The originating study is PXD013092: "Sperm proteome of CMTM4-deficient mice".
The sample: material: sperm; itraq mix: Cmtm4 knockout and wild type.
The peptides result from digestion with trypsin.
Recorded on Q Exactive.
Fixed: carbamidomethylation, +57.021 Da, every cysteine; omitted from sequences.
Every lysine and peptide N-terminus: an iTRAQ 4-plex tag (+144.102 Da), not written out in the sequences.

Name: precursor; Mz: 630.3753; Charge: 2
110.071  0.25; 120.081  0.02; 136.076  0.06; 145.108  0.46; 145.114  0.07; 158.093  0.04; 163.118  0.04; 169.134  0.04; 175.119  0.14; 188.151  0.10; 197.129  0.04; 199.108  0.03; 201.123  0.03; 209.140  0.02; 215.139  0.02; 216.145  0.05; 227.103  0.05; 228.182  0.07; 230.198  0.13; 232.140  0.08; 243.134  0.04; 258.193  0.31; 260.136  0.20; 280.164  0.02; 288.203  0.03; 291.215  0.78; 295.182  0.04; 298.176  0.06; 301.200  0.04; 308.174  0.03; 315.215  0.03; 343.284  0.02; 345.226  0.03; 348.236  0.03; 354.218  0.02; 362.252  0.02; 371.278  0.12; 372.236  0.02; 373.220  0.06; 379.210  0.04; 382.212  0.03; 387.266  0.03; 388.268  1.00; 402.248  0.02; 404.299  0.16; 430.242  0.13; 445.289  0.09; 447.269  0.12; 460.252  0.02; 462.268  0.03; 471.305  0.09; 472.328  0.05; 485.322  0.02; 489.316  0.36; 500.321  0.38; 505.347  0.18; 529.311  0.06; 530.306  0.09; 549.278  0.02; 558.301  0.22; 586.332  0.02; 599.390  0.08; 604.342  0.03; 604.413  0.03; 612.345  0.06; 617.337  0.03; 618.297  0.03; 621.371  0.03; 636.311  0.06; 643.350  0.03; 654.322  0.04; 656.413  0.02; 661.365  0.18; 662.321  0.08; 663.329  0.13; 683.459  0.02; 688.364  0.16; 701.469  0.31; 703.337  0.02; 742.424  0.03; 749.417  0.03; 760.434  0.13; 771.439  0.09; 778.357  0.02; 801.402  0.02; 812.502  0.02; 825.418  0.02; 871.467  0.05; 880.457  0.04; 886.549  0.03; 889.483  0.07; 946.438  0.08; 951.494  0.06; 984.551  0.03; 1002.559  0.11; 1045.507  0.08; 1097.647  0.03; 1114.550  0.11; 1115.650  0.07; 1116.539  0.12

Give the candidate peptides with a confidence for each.
- IIEVGDTPK: very strong, 99%

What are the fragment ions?
145.11 tag ion
199.11 int(TP)
215.14 int(IE-CO)
230.20 a1
243.13 int(IE)
258.19 b1
291.22 y1
343.28 a2
371.28 b2
388.27 y2
471.31 y3-H2O
472.33 a3
489.32 y3
500.32 b3
586.33 y4-H2O
599.39 b4
604.34 y4
621.37 precursor-H2O++
643.35 y5-H2O
656.41 b5
661.37 y5
742.42 y6-H2O
760.43 y6
771.44 b6
871.47 y7-H2O
889.48 y7
984.55 y8-H2O
1002.56 y8

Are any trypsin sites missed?
None present.